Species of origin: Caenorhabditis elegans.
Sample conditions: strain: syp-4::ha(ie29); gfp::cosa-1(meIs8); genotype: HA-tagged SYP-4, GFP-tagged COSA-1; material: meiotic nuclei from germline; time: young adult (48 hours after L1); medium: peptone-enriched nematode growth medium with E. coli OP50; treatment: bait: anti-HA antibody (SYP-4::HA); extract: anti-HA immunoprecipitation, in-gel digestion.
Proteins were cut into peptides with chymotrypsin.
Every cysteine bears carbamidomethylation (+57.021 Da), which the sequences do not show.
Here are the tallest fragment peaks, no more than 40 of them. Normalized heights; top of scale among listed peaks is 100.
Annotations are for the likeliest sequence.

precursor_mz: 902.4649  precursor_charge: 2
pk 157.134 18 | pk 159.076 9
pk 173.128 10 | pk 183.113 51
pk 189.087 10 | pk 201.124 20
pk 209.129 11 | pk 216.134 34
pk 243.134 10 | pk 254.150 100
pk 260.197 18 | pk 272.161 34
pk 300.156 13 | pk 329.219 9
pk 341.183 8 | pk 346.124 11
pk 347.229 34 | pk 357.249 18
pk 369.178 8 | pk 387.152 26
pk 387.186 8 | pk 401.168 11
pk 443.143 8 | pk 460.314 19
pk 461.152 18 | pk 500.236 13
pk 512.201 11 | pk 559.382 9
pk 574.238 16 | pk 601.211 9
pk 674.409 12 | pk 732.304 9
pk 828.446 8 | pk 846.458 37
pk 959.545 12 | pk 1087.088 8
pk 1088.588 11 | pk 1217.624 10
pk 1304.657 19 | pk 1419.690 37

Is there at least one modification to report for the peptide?
None.

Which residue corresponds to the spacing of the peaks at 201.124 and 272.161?
The spacing comes out at 71.037. That corresponds to alanine (A), residue mass 71.037.

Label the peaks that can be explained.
{"159.076": "int SA", "173.128": "a2", "183.113": "b2-H2O", "201.124": "b2", "216.134": "int SK", "243.134": "int EI", "254.150": "b3-H2O", "260.197": "y2", "272.161": "b3", "300.156": "int AID", "329.219": "y3-H2O", "346.124": "int SEE", "347.229": "y3", "387.152": "int GDDV", "387.186": "int SAID", "401.168": "int IGDD", "460.314": "y4", "461.152": "int DSEE", "559.382": "y5", "674.409": "y6", "828.446": "y8-H2O", "846.458": "y8", "959.545": "y9", "1088.588": "y10", "1217.624": "y11", "1304.657": "y12", "1419.690": "y13"}

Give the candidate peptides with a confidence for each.
LSAIDSEEIGDDVISKL (high)

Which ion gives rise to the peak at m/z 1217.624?
Assignment for m/z 1217.624: y11, i.e. the last 11 residues (EEIGDDVISKL), charge 1+.